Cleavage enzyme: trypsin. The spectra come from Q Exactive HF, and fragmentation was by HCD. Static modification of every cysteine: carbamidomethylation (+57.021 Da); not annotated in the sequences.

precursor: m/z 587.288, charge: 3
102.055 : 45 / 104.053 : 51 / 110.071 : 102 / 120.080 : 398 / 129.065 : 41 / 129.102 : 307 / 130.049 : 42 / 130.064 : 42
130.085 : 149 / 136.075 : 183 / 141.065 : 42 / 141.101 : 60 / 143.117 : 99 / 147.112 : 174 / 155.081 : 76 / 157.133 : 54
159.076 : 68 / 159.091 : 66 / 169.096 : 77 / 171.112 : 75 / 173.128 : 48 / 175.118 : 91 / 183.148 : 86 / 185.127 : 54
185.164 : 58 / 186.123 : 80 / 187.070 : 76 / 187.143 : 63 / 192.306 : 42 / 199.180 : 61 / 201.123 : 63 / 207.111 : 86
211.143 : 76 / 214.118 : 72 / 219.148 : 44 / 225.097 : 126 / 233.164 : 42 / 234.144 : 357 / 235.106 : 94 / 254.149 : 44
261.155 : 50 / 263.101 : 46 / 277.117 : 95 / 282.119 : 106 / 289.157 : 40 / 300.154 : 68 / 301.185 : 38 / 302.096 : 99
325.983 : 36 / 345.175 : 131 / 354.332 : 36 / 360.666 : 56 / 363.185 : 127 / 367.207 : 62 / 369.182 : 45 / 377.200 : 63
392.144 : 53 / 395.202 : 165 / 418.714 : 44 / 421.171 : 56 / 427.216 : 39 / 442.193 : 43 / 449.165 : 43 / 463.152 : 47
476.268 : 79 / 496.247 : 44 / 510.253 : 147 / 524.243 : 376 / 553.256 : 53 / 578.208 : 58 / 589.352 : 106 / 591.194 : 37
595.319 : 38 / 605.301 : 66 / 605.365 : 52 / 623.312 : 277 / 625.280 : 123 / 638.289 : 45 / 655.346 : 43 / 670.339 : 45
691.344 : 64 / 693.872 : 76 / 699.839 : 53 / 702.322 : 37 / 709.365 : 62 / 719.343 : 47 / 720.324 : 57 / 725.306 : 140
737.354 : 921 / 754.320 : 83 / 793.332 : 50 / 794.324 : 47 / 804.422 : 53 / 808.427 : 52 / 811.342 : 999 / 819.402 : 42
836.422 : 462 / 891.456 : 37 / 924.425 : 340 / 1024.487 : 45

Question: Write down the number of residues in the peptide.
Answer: It contains 16 residues.

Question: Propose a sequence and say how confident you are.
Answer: SHGIEVNVLGEDFESK
Estimated probability: 99%

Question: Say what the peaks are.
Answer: 811.342 = y7 | 737.354 = b7 | 836.422 = b8 | 120.080 = imm. F | 524.243 = b5 | 234.144 = y2 | 924.425 = y8 | 129.102 = y1-H2O | 623.312 = b6 | 147.112 = y1 | 395.202 = b4 | 130.085 = y1-NH3 | 510.253 = y4 | 345.175 = y3-H2O | 363.185 = y3 | 225.097 = b2 | 625.280 = y5 | 282.119 = b3 | 110.071 = imm. H | 302.096 = int. GED | 143.117 = int. GI-CO | 277.117 = int. FE | 235.106 = int. DF-CO | 754.320 = y6 | 186.123 = int. VN-CO | 187.070 = int. GE | 171.112 = int. GI | 214.118 = int. VN | 300.154 = int. GIE | 159.076 = int. GE-CO | 605.301 = b6-H2O | 367.207 = a4 | 720.324 = b7-NH3 | 360.666 = b7-NH3 2+ | 392.144 = int. EDF | 808.427 = a8 | 793.332 = y7-H2O | 794.324 = y7-NH3 | 719.343 = b7-H2O | 263.101 = int. DF | 369.182 = b7 2+ | 102.055 = imm. E | 418.714 = b8 2+ | 496.247 = a5 | 449.165 = int. GEDF | 819.402 = b8-NH3 | 595.319 = a6

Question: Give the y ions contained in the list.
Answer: y1, y2, y3, y4, y5, y6, y7 and y8.

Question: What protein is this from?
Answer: Riboflavin biosynthesis protein PYRR, chloroplastic (PYRR, Q9STY4, Arabidopsis thaliana), residues 146 to 161 (other genes whose proteins hold it: 2).

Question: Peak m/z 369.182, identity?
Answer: What appears at m/z 369.182 is b7 2+, namely the first 7 residues (SHGIEVN), charge 2+.

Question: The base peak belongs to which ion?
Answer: The ion at m/z 811.342 is y7, corresponding to the last 7 residues (GEDFESK), charge 1+.